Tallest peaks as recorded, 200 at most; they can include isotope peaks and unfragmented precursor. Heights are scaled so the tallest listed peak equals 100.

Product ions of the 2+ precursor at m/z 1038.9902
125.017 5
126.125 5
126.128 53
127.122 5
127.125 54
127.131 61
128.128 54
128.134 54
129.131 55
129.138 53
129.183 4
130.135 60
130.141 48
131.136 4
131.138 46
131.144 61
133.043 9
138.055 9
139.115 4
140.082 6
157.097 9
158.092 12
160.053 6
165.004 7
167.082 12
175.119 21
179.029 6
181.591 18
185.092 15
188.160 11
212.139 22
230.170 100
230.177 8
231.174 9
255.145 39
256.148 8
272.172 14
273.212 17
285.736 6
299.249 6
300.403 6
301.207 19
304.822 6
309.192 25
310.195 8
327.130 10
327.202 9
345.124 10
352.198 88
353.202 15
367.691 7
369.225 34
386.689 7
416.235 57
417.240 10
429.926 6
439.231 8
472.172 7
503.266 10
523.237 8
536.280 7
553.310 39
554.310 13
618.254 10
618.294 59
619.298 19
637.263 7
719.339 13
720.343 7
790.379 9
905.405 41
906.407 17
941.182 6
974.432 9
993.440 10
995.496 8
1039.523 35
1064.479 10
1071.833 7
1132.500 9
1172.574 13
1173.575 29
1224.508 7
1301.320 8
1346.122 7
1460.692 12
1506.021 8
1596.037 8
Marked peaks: 175.119 [y(1)], 272.172 [y(2)], 369.225 [y(3)], 553.310 [y(5)], 1172.574 [y(11)], 301.207 [b(1)], 416.235 [b(2)], 503.266 [b(3)], 618.294 [b(4)], 719.339 [b(5)], 790.379 [b(6)], 905.405 [b(7)], 158.092 [y(1)-NH3], 255.145 [y(2)-NH3], 352.198 [y(3)-NH3], 439.231 [y(4)-NH3], 536.280 [y(5)-NH3], 974.432 [b(8)-H2O], 273.212 [a(1)], 157.097 [internal-PS-CO], 167.082 [internal-PS-H2O], 185.092 [internal-PS], 133.043 [Imm-C(cam)], 230.170 [tag ion], 126.125 [tag reporter], 126.128 [tag reporter], 127.122 [tag reporter], 127.125 [tag reporter], 127.131 [tag reporter], 128.128 [tag reporter], 128.134 [tag reporter], 129.131 [tag reporter], 129.138 [tag reporter], 130.135 [tag reporter], 130.141 [tag reporter], 131.136 [tag reporter], 131.138 [tag reporter], 131.144 [tag reporter], 231.174 [tag ion isotope], 256.148 [y(2)-NH3 isotope], 353.202 [y(3)-NH3 isotope], 417.240 [b(2) isotope], 554.310 [y(5) isotope], 619.298 [b(4) isotope], 720.343 [b(5) isotope], 906.407 [b(7) isotope]
Best match: (+229.16)-ADSDTADSAC(+57.02)TTVPSPPR, firm
Modifications: a TMT 6/10/11-plex tag on the N-terminus and carbamidomethylation on C10; Elemental formula: C81[13C]4H138N23[15N]O34S; Backbone bonds with an ion: 11 of 17; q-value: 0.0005; Protein: Ephrin type-B receptor 3 (Ephb3, A6JS76); Position in protein: 319-336; Species: Rattus norvegicus; Precursor neutral mass: 2075.966 Da; Order not fixed by the main ion series: S8-V13, P14-S15

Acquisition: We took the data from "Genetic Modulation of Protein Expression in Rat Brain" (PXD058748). Sample source (organism): Rattus norvegicus. Experimental condition: material: whole brain. Proteins were cut into peptides with trypsin. Spectra from Orbitrap Fusion, fragmentation method HCD.